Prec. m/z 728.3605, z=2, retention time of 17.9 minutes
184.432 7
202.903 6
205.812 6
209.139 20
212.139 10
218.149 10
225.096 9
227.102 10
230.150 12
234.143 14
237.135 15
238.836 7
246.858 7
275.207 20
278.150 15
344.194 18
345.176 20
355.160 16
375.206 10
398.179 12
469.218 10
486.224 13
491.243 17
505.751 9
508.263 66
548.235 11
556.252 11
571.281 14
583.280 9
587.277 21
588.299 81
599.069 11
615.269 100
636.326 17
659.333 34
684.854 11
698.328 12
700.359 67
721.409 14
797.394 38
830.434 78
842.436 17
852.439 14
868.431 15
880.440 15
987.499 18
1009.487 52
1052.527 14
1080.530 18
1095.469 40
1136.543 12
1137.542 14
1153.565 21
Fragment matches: y2+ at 234.143, y4+ at 491.243, y5+ at 588.299, y6+ at 659.333, y10+ at 987.499, b4+ at 469.218, b5+ at 556.252, b7+ at 698.328, b8+ at 797.394, b9+ at 868.431, y3-H2O+ at 344.194, y3-NH3+ at 345.176, y5-NH3+ at 571.281, internal PEQ at 355.160, internal PYH at 398.179
Proposed peptides:
  APYHSAAVAPEQSK, probability 90%
Mods: none | Formula: C64H98N18O21 | Calculated monoisotopic mass: 1454.7154 Da | Precursor error: -6.1 ppm | Explained intensity: 29% | Bonds covered: 7 of 13 | Protein match: Fibronectin type-III domain-containing protein (LMXM_26_2380, E9AYL9) | Measured neutral mass: 1454.706 Da | Order not fixed by the main ion series: A1-H4, E11-Q12, S13-K14

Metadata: Sample species: Leishmania mexicana MHOM/GT/2001/U1103. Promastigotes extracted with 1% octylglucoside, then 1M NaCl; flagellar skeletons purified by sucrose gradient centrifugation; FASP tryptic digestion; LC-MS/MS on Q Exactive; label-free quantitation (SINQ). Recorded for this sample: strain: MHOM/GT/2001/U1103 Cas9 T7; material: flagellar skeletons (axonemes) of promastigotes; genotype: parental (Cas9 T7); extract: detergent- and salt-insoluble flagellar skeleton fraction. Digestion: trypsin. Fragmentation: HCD; instrument: Q Exactive.